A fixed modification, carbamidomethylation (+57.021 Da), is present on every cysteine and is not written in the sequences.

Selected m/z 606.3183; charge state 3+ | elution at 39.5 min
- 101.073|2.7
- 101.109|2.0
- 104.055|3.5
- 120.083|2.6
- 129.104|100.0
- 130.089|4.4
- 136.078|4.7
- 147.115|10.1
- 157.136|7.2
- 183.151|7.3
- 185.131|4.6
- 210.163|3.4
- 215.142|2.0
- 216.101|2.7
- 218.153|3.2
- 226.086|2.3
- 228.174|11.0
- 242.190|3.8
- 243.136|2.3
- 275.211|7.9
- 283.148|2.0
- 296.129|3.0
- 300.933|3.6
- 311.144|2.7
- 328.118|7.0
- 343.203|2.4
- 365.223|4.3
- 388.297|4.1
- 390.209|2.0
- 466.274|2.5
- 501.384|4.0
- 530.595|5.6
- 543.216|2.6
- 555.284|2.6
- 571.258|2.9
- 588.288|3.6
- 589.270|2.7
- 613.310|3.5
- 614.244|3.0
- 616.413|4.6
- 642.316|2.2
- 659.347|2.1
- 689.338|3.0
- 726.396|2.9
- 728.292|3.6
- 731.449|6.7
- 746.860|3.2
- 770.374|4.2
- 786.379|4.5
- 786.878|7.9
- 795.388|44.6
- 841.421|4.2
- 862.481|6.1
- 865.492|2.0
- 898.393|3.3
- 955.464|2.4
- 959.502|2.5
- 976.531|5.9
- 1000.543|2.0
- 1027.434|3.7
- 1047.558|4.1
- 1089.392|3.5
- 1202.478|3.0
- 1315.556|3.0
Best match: KVPN(+0.98)DSQANMDDILKK - near certain
Modified residues: deamidation on N4
Precursor mass error: +16.2 ppm
Backbone bonds with an ion: 14 of 15
Neutral mass: 1815.933 Da
Residues the ladder does not order: K1-V2
Ion assignments: 101.073 = imm. Q; 101.109 = a1; 104.055 = imm. M; 129.104 = y1-H2O; 130.089 = y1-NH3; 147.115 = y1; 210.163 = b2-H2O; 228.174 = b2; 275.211 = y2; 328.118 = int PN(+0.98)D; 388.297 = y3; 501.384 = y4; 530.595 = y14+++; 543.216 = int PN(+0.98)DSQ; 555.284 = b5; 616.413 = y5; 642.316 = b6; 689.338 = y12++; 731.449 = y6; 746.860 = y13++; 770.374 = b7; 786.379 = y14-H2O++; 786.878 = y14-NH3++; 795.388 = y14++; 841.421 = b8; 862.481 = y7; 955.464 = b9; 959.502 = y8-NH3; 976.531 = y8; 1047.558 = y9

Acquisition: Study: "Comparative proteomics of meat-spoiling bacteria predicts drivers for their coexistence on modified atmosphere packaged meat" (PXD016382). Conditions of this sample: material: bacterial cells; medium: meat simulation medium; time: exponential growth phase. The sample was digested using trypsin. Spectra were recorded on Q Exactive HF-X using HCD fragmentation.